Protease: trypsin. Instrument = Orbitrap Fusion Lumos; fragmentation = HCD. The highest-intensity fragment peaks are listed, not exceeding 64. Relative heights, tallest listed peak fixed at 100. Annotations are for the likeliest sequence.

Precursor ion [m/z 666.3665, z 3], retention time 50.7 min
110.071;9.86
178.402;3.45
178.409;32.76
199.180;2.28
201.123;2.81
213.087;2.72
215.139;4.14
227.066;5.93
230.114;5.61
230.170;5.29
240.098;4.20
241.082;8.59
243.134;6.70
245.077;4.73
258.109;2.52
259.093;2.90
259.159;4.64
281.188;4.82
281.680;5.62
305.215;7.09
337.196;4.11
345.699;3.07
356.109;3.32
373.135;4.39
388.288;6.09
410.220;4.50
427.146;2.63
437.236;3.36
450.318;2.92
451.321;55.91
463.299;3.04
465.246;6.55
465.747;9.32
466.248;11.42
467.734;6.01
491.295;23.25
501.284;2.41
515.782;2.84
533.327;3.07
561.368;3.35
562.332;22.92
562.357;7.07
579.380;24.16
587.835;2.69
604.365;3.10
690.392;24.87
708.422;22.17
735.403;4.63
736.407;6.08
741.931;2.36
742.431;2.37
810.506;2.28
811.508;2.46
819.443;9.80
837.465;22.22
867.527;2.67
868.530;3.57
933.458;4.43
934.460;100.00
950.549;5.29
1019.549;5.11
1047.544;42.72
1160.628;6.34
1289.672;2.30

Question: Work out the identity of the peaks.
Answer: {"451.32": "y1", "579.38": "y2", "708.42": "y3", "837.47": "y4", "950.55": "y5", "491.30": "b1", "562.33": "b2", "690.39": "b3", "934.46": "b5", "1047.54": "b6", "1160.63": "b7", "1289.67": "b8", "561.37": "y2-H2O", "562.36": "y2-NH3", "281.68": "y2-NH3 2+", "463.30": "a1", "1019.55": "a6", "215.14": "int(LE-CO)", "227.07": "int(ED-H2O)", "230.11": "int(QE-CO)", "240.10": "int(QE-H2O)", "241.08": "int(EE-H2O)", "243.13": "int(LE)", "245.08": "int(ED)", "258.11": "int(QE)", "259.09": "int(EE)", "373.14": "int(QED)", "305.22": "cleaved tag"}

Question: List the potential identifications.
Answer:
  [+304.2071]-WAQEDLLEEQK[+304.2071] (very high, 99%)

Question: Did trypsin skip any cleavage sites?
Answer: No missed sites.

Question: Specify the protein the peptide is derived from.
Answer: Transcriptional adapter 3 (TADA3, O75528), residues 200 to 210.

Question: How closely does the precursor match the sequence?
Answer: The calculated m/z equals 666.3660; accordingly, the error equals +0.7 ppm.

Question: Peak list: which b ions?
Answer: b1, b2, b3, b5, b6, b7 and b8.